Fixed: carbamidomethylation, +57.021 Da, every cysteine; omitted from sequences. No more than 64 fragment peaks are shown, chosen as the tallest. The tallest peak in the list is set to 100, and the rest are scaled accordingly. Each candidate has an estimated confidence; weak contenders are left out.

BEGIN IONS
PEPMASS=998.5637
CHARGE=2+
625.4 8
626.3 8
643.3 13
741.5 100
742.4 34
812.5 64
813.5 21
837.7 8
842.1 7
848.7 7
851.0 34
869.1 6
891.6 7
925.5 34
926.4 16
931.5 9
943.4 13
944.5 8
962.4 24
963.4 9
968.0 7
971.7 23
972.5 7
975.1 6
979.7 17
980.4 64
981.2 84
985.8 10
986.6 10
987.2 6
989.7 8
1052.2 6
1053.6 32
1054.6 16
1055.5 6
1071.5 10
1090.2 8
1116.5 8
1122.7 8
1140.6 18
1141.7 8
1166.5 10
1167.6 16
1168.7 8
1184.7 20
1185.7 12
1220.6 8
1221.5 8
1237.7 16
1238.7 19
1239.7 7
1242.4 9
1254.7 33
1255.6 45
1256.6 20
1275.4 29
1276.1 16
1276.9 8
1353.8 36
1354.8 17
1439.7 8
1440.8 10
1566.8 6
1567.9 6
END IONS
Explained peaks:
741.5  y7
812.5  y8
925.5  y9
1053.6  y11
1140.6  y12
1254.7  y13
1353.8  y14
643.3  b6
943.4  b9
1071.5  b11
1184.7  b12
1255.6  b13
1122.7  y12-H2O
625.4  b6-H2O
1166.5  b12-H2O
1167.6  b12-NH3
1238.7  b13-NH3
1237.7  b13-H2O or y13-NH3
989.7  parent-H2O 2+
813.5  y8 M+1
944.5  b9 M+1
1054.6  y11 M+1
1141.7  y12 M+1
1168.7  b12-NH3 M+1
1185.7  b12 M+1
1239.7  b13-NH3 M+1
1256.6  b13 M+1
1354.8  y14 M+1
Top candidate: SLQTNVVNSGALAPLTALAR (confidence 0.90)
Theoretical neutral mass: 1995.1113 Da | Precursor mass error: +0.8 ppm | Intensity explained: 54% | Bonds covered: 7 of 19

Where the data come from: The biological source of the sample is Chlamydomonas reinhardtii. Recorded for this sample: run type: fraction series; strain: UTEX 2337 (cell wall-less); material: whole cells; extract: nuclear extract (CelLytic PN kit); method: size exclusion fractionation (BioSep-SEC-s4000), Orbitrap Fusion; fraction: 14. Digestion of the proteins employed trypsin. Expect fragment mass errors of up to 0.5 m/z.